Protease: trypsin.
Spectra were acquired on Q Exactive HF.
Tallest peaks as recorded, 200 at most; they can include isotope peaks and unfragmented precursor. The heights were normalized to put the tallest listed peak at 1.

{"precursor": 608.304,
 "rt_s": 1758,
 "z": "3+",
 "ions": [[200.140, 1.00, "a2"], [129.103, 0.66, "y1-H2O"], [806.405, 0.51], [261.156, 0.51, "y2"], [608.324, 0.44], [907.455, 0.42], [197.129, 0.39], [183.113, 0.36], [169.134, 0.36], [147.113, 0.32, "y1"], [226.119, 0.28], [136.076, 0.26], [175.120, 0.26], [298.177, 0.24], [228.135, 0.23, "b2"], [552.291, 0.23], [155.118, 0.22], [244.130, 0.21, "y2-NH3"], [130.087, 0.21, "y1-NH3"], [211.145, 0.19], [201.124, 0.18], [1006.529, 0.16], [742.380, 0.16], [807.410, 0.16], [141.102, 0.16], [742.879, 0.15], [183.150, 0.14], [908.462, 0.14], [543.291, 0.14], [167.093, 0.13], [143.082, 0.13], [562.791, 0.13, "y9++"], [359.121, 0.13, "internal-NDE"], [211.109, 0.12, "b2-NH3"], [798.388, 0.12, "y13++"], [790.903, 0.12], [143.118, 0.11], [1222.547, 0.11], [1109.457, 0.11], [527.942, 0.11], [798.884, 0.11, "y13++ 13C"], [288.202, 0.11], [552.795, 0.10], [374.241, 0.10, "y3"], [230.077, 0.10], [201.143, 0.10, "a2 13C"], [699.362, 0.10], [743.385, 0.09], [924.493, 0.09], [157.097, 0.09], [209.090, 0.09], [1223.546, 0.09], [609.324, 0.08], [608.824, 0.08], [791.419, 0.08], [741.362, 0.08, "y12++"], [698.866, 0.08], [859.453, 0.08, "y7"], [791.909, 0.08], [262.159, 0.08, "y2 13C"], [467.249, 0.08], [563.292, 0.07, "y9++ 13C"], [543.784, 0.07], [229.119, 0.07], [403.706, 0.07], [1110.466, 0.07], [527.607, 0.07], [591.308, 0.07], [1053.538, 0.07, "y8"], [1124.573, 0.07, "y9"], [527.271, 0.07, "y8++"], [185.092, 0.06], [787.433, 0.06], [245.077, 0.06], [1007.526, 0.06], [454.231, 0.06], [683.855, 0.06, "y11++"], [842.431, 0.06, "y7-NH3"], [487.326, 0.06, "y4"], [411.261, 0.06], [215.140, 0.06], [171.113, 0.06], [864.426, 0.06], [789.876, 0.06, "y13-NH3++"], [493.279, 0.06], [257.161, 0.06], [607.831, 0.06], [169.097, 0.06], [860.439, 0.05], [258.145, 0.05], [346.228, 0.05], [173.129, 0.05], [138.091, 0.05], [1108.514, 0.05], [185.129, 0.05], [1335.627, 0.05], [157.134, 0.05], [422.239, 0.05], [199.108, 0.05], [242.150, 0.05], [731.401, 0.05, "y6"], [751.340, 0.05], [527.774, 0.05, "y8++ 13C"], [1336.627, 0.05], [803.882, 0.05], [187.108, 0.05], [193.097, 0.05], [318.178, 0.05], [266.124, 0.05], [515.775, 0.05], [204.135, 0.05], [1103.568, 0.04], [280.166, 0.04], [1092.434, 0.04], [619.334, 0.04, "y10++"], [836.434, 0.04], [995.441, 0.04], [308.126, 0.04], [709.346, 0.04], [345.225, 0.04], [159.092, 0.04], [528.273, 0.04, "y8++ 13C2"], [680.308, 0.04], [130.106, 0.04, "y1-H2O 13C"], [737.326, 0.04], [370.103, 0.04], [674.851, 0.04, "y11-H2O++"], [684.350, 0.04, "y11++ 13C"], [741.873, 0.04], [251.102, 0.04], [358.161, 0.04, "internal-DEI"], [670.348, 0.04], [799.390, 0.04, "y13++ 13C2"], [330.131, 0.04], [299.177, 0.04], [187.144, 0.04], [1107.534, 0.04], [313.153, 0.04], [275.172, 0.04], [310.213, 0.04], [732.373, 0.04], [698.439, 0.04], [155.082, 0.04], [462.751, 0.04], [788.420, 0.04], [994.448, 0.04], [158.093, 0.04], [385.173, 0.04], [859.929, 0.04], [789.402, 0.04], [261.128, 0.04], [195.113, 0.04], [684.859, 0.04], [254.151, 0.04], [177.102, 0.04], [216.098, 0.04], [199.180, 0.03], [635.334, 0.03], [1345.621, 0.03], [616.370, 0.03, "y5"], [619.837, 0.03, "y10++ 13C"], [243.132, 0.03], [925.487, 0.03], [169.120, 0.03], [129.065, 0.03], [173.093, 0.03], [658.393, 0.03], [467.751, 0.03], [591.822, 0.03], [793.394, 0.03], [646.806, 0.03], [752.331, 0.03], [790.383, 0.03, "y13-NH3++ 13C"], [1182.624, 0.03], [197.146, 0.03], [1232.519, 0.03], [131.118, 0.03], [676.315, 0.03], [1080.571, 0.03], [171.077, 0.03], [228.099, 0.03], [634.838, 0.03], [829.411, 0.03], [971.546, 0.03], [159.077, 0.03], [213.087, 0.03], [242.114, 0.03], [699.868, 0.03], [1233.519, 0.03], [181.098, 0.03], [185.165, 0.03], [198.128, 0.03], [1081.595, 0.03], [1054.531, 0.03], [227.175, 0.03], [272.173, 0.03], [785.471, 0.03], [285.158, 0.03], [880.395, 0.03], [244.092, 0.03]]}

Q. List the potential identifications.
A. NLNDEIAH(cam)QDELINK
Posterior probability: 0.90

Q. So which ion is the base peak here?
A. That peak, m/z 200.140, is a2: the first 2 residues (NL), charge 1+, minus CO.

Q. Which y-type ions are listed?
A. y1, y2, y3, y4, y5, y6, y7, y8, y9, y10, y11, y12 and y13.

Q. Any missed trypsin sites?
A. There are none.